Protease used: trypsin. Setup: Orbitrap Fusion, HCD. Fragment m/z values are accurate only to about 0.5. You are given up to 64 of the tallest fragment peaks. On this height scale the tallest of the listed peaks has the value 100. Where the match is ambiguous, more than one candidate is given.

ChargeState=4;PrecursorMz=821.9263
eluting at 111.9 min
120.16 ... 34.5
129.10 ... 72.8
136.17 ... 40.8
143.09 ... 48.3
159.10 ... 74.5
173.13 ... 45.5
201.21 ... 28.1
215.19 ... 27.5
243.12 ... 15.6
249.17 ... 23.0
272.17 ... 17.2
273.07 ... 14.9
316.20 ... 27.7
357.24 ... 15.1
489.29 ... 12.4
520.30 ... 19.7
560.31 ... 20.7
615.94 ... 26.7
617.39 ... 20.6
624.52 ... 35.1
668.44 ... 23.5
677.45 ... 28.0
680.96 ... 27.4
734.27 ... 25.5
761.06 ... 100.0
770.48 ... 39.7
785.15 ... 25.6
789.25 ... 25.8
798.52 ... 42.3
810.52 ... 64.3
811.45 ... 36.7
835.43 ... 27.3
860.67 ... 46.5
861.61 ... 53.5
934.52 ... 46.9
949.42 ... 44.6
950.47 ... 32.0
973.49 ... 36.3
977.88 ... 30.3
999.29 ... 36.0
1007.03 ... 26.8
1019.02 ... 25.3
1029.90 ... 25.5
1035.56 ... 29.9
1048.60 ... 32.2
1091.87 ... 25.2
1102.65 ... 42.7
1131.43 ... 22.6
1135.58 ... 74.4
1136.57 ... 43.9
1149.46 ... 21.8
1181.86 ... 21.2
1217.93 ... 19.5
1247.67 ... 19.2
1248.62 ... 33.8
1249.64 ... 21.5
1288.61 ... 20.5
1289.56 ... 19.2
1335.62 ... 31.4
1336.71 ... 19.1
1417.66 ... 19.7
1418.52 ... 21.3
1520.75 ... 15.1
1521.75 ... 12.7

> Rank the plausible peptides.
{"GLWEFRLAEGEEFTVGQSISVELFADVKK": 0.99}

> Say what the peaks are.
y4: 489.29
y5: 560.31
y8: 949.42
y9: 1048.60
y10: 1135.58
y12: 1335.62
y12^2: 668.44
y14: 1520.75
y14^2: 761.06
y15^2: 810.52
y16^2: 860.67
y17^2: 934.52
y18^2: 999.29
y20^2: 1091.87
b6: 789.25
b8: 973.49
b9: 1102.65
b11: 1288.61
b12: 1417.66
b18^2: 1019.02
y1-H2O: 129.10
a2: 143.09
b3 or y3-NH3: 357.24
y11 or y23^2: 1248.62
imm(F): 120.16
imm(W): 159.10
y8 M+1: 950.47
y10 M+1: 1136.57
y12 M+1: 1336.71
b12 M+1: 1418.52
y14 M+1: 1521.75

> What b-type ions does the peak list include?
b6, b8, b9, b11, b12 and b18.

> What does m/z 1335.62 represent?
Ion: y12. m/z: 1335.62. Corresponds to the last 12 residues (SISVELFADVKK), charge 1+.

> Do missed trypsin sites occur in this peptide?
2, C-terminal to R6 and K28.